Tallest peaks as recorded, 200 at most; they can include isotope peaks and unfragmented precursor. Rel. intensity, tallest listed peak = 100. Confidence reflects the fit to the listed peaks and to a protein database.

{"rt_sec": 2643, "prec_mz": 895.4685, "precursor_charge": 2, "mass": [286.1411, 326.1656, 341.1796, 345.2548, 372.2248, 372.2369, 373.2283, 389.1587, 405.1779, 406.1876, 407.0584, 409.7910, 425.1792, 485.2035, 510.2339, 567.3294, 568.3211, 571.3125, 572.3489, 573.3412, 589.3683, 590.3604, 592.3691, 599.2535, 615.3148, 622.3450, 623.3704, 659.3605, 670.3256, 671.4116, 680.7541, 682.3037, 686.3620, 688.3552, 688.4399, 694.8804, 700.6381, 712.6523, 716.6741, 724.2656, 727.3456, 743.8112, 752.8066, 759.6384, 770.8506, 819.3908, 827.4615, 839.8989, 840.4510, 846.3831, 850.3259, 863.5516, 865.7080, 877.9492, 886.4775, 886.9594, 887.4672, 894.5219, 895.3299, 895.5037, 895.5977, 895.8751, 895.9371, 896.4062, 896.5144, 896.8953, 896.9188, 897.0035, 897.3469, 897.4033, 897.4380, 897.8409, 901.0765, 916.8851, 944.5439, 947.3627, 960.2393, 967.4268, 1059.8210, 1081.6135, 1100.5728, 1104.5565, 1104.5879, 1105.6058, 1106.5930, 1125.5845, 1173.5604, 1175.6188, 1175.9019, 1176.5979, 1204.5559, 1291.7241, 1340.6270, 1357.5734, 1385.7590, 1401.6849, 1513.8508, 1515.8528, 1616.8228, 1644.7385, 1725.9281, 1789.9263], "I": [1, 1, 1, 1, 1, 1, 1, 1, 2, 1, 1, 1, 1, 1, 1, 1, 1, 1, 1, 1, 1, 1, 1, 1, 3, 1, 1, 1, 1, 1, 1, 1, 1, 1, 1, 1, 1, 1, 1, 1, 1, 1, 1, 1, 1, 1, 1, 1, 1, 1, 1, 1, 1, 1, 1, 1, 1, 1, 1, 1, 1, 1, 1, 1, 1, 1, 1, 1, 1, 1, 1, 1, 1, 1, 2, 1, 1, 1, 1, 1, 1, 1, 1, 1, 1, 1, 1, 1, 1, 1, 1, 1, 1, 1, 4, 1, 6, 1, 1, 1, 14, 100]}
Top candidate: M[Oxidation]EKPLAC[Carbamidomethyl]GQAVSITIR
Confidence in the match: strong
Modified residues: oxidation on M1 and carbamidomethylation on C7; Chemical formula: C75H132N22O24S2; Calculated mass: 1788.9226 Da; Mass error: -0.1 ppm; Cleavages seen: 8 of 15; Observed mass: 1788.922 Da
Matched peaks: 589.3683 is y5, 688.4399 is y6, 944.5439 is y9, 1104.5879 is y10, 1175.6188 is y11, 1385.7590 is y13, 1513.8508 is y14, 405.1779 is b3, 615.3148 is b5, 686.3620 is b6, 846.3831 is b7, 1401.6849 is b13, 372.2248 is y3-NH3, 572.3489 is y5-NH3, 671.4116 is y6-NH3, 341.1796 is b3-CH4SO, 485.2035 is b4-NH3, 886.4775 is precursor-H2O++, 886.9594 is precursor-NH3++, 1789.9263 is precursor

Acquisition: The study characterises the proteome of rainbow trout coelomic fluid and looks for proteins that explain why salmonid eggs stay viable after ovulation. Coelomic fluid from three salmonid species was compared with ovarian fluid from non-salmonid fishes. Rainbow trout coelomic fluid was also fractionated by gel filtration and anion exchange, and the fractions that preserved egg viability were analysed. For digestion, trypsin was used. The instrument was timsTOF Pro.